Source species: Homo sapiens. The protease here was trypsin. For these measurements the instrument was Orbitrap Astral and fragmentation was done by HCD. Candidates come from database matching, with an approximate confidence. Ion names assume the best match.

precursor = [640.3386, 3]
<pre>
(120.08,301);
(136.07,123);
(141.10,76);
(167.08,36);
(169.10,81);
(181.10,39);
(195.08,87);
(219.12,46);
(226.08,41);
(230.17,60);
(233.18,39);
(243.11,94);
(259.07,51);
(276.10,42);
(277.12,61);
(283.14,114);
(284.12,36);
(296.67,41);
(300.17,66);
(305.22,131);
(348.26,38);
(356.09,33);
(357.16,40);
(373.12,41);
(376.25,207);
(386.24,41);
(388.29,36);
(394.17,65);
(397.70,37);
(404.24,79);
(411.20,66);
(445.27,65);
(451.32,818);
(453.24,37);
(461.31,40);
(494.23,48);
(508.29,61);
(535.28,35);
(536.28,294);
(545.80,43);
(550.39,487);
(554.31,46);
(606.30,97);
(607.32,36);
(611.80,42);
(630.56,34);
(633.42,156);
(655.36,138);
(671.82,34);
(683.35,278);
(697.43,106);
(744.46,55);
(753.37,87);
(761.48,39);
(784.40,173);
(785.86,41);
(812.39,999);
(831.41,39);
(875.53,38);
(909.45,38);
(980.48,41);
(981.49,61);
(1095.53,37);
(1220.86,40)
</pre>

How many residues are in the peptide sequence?
Residue count: 11.

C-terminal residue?
That is lysine (K).

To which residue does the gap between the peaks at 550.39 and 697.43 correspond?
The separation is 147.04, consistent with methionine (M) with oxidation at residue mass 147.04.

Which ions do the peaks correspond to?
120.08	Imm-F
141.10	int(PA-28)
169.10	int(PA)
243.11	int(NQ)
276.10	int(QM[+15.9949])
277.12	int(FE)
283.14	int(PAN)
305.22	intact tag
348.26	a1
376.25	b1
411.20	int(PANQ)
451.32	y1
508.29	a2
536.28	b2
545.80	y7-17(2+)
550.39	y2
554.31	y7(2+)
633.42	y3-64
655.36	a3
683.35	b3
697.43	y3
761.48	y4-64
784.40	a4
812.39	b4
909.45	b5
980.48	b6

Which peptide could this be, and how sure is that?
{"[+304.2071]-AC[+57.0215]FEPANQM[+15.9949]VK[+304.2071]": "firm, 99%"}